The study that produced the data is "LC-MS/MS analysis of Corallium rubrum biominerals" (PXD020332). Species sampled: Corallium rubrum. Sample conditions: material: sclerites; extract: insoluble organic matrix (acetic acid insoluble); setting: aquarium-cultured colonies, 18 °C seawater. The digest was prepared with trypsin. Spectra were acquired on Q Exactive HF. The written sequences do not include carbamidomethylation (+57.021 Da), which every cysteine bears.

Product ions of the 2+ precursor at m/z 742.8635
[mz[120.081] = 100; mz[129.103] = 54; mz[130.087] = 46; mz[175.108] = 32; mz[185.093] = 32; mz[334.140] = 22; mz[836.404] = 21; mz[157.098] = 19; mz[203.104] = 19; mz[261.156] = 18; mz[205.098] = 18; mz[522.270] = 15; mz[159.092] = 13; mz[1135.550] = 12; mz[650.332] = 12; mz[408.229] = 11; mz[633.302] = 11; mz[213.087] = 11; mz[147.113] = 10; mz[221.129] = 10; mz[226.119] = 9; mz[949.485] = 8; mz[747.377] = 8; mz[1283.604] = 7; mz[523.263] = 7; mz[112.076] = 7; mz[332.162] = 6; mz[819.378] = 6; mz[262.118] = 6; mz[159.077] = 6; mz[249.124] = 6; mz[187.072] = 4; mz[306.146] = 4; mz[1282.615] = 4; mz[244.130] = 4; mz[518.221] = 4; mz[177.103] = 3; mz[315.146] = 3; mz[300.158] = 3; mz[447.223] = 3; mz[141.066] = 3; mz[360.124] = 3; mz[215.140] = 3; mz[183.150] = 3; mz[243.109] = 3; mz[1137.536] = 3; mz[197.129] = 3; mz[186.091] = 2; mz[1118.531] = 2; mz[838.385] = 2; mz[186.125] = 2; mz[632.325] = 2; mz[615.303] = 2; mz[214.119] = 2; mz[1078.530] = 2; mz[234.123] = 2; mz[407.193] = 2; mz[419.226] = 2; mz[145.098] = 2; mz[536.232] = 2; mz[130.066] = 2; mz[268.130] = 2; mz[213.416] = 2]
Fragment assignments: 147.113 is y1 +K, 261.156 is y2 +N, 408.229 is y3 +F, 522.270 is y4 +N, 650.332 is y5 +Q, 836.404 is y6 +W, 949.485 is y7 +I, 1078.530 is y8 +E, 1135.550 is y9 +G, 1282.615 is y10 +F, 203.104 is b2 +TT, 407.193 is b4 +FG, 536.232 is b5 +E, 129.103 is y1-H2O, 130.087 is y1-NH3, 244.130 is y2-NH3, 633.302 is y5-NH3, 819.378 is y6-NH3, 1118.531 is y9-NH3, 185.093 is b2-H2O, 332.162 is b3-H2O, 518.221 is b5-H2O, 175.108 is a2, 159.077 is int GE-CO, 177.103 is int FG-CO, 187.072 is int GE, 205.098 is int FG, 221.129 is int TF-CO, 234.123 is int NF-CO, 243.109 is int QN, 249.124 is int TF, 262.118 is int NF, 300.158 is int GEI, 306.146 is int TFG, 315.146 is int WQ, 334.140 is int FGE, 447.223 is int FGEI, 120.081 is immonium F, 159.092 is immonium W
Best match: TTFGEIWQNFNK
Confidence: 0.99
Lower-ranked matches: none
Monoisotopic mass: 1483.7096 Da
Intensity explained: 83%
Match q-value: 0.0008
Protein: Scleritin (I1VRM5)
Measured neutral mass: 1483.712 Da
Order not shown by the fragments: none